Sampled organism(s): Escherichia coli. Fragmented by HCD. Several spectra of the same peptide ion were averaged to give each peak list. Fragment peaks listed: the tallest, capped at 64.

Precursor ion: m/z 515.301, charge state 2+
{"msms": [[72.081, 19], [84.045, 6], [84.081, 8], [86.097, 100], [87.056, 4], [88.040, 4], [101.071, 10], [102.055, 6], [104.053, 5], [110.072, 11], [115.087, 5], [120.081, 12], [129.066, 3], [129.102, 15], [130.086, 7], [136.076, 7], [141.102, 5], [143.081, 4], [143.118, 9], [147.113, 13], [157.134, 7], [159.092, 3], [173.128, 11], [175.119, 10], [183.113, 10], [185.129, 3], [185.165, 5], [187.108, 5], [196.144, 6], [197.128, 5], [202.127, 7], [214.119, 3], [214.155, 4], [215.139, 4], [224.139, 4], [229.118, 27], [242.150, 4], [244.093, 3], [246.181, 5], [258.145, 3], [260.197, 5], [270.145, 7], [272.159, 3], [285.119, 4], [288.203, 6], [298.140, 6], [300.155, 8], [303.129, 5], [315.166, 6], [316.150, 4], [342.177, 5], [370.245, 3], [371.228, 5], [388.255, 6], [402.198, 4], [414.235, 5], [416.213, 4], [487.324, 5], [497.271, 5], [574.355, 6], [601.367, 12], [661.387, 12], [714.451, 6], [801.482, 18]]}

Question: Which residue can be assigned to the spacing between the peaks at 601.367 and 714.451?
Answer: The separation is 113.084, consistent with leucine or isoleucine (L/I) at residue mass 113.084.

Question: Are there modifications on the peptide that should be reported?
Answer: No reportable modification.

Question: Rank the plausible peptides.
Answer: DLSLNVQLK 99%

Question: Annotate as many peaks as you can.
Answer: 72.081: imm V; 84.045: imm Q-NH3; 84.081: imm K-NH3; 86.097: imm L/I; 87.056: imm N; 88.040: a1; 101.071: imm Q; 129.102: y1-H2O; 130.086: y1-NH3; 147.113: y1; 214.119: int NV; 214.155: int QL-CO; 229.118: b2; 242.150: int QL; 260.197: y2; 298.140: b3-H2O; 315.166: int SLN; 316.150: b3; 342.177: int NVQ; 370.245: y3-H2O; 371.228: y3-NH3; 388.255: y3; 414.235: int SLNV; 487.324: y4; 601.367: y5; 714.451: y6; 801.482: y7

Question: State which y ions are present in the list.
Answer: y1, y2, y3, y4, y5, y6 and y7.